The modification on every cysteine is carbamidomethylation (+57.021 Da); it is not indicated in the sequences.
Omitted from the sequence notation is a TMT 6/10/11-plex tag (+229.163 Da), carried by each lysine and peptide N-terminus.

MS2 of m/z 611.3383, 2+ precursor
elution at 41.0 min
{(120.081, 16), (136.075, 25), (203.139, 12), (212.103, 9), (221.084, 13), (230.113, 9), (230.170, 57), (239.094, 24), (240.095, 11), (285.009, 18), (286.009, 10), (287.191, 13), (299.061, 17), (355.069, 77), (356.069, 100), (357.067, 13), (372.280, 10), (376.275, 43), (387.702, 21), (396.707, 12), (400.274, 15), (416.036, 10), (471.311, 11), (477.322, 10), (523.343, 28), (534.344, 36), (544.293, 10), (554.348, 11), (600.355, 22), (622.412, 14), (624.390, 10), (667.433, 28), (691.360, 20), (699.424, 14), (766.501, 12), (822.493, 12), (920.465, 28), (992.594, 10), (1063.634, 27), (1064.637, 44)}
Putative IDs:
  QEGFTQVAL (55%)
Neutral mass: 1220.662 Da
Fragment matches: Imm-F (120.08); y2 (203.14); whole tag (230.17); b3 (544.29); b4 (691.36); b6 (920.47)

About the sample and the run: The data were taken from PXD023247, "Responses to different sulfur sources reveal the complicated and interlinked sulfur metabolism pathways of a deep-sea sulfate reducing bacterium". The sample under study is from Oceanidesulfovibrio marinus. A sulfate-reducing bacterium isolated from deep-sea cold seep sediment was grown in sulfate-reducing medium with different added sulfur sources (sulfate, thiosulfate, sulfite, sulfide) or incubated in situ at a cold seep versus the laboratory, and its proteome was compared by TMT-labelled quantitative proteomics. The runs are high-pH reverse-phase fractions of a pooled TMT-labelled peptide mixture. The sample: run type: fraction series; strain: CS1; material: cells. Enzyme used for proteolysis: trypsin. The fragmentation method was HCD, and the measurements were made on Q Exactive Plus.